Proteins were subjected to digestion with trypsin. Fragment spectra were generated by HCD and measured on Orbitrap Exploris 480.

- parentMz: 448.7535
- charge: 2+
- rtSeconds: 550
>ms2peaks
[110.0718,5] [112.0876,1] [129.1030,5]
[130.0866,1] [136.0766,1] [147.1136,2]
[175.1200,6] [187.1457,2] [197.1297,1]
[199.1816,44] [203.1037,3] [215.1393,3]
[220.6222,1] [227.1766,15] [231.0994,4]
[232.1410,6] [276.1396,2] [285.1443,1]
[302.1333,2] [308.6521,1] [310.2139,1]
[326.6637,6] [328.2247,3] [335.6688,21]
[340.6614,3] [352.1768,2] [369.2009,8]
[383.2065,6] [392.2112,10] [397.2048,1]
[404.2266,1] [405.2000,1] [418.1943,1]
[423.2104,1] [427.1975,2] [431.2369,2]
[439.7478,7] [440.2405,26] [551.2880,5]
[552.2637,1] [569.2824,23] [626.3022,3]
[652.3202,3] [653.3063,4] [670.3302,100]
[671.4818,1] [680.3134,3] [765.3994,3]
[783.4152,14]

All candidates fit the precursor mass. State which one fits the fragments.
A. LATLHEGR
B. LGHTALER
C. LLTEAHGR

LLTEAHGR, candidate C. b and y ions matched: 4 for A, 3 for B and 13 for C.

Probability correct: 99%
Fragment annotation: 110.0718 -> imm. H; 112.0876 -> imm. R-NH3; 175.1200 -> y1; 187.1457 -> internal-LT-CO; 197.1297 -> internal-LT-H2O; 199.1816 -> a2; 203.1037 -> internal-TE-CO; 215.1393 -> internal-LT; 220.6222 -> y4^2; 227.1766 -> b2; 231.0994 -> internal-TE; 232.1410 -> y2; 276.1396 -> y5-H2O^2; 285.1443 -> y5^2; 310.2139 -> b3-H2O; 326.6637 -> y6-H2O^2; 328.2247 -> b3; 335.6688 -> y6^2; 352.1768 -> y3-NH3; 369.2009 -> y3; 383.2065 -> y7-H2O^2; 392.2112 -> y7^2; 423.2104 -> y4-NH3; 439.7478 -> precursor-H2O^2; 440.2405 -> y4; 569.2824 -> y5; 652.3202 -> y6-H2O; 653.3063 -> y6-NH3; 670.3302 -> y6; 765.3994 -> y7-H2O; 783.4152 -> y7